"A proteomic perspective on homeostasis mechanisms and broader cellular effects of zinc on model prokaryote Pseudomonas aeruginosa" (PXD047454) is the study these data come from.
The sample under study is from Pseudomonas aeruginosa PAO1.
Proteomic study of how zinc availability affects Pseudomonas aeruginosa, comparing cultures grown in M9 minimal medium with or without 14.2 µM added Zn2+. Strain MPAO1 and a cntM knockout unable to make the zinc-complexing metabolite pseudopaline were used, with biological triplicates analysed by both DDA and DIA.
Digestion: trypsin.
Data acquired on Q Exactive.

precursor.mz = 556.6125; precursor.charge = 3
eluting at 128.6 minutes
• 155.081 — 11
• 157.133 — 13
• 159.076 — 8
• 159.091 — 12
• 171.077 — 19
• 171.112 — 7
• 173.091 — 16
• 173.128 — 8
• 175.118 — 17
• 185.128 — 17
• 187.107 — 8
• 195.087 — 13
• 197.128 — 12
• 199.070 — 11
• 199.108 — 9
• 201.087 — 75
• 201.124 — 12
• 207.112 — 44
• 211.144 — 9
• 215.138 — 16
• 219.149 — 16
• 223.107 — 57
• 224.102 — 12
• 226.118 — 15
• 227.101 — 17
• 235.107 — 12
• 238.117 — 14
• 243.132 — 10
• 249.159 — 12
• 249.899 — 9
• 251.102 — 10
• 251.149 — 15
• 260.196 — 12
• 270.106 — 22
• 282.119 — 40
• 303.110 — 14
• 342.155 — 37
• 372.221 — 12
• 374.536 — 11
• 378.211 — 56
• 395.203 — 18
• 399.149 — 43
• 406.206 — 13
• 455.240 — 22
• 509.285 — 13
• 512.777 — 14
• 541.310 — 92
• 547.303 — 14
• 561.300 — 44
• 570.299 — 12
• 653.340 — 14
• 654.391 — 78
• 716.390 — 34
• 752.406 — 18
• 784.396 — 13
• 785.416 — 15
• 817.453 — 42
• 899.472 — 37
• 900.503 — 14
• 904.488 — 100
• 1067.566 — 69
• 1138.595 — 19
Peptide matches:
1) ESAEIAYSYIGSHLK	99%
Modifications: none | Formula: C75H114N18O25 | Calculated mass: 1666.8203 Da | Mass error: -2.7 ppm | Matched intensity: 32% | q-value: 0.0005 | From protein: Lon protease (lon, Q9I5F9) | Species: Pseudomonas aeruginosa
What each peak is:
• 155.081 — 11 [?]
• 157.133 — 13 [?]
• 159.076 — 8 [?]
• 159.091 — 12 [?]
• 171.077 — 19 [?]
• 171.112 — 7 [?]
• 173.091 — 16 [?]
• 173.128 — 8 [?]
• 175.118 — 17 [?]
• 185.128 — 17 [?]
• 187.107 — 8 [?]
• 195.087 — 13 [?]
• 197.128 — 12 [?]
• 199.070 — 11 [b2-H2O+]
• 199.108 — 9 [?]
• 201.087 — 75 [?]
• 201.124 — 12 [?]
• 207.112 — 44 [?]
• 211.144 — 9 [?]
• 215.138 — 16 [?]
• 219.149 — 16 [?]
• 223.107 — 57 [?]
• 224.102 — 12 [?]
• 226.118 — 15 [?]
• 227.101 — 17 [?]
• 235.107 — 12 [?]
• 238.117 — 14 [?]
• 243.132 — 10 [?]
• 249.159 — 12 [?]
• 249.899 — 9 [?]
• 251.102 — 10 [?]
• 251.149 — 15 [?]
• 260.196 — 12 [y2+]
• 270.106 — 22 [b3-H2O+]
• 282.119 — 40 [internal GSH]
• 303.110 — 14 [?]
• 342.155 — 37 [?]
• 372.221 — 12 [?]
• 374.536 — 11 [?]
• 378.211 — 56 [?]
• 395.203 — 18 [internal IGSH]
• 399.149 — 43 [b4-H2O+]
• 406.206 — 13 [?]
• 455.240 — 22 [?]
• 509.285 — 13 [?]
• 512.777 — 14 [?]
• 541.310 — 92 [y5+]
• 547.303 — 14 [?]
• 561.300 — 44 [?]
• 570.299 — 12 [?]
• 653.340 — 14 [?]
• 654.391 — 78 [y6+]
• 716.390 — 34 [?]
• 752.406 — 18 [?]
• 784.396 — 13 [?]
• 785.416 — 15 [?]
• 817.453 — 42 [y7+]
• 899.472 — 37 [?]
• 900.503 — 14 [?]
• 904.488 — 100 [y8+]
• 1067.566 — 69 [?]
• 1138.595 — 19 [y10+]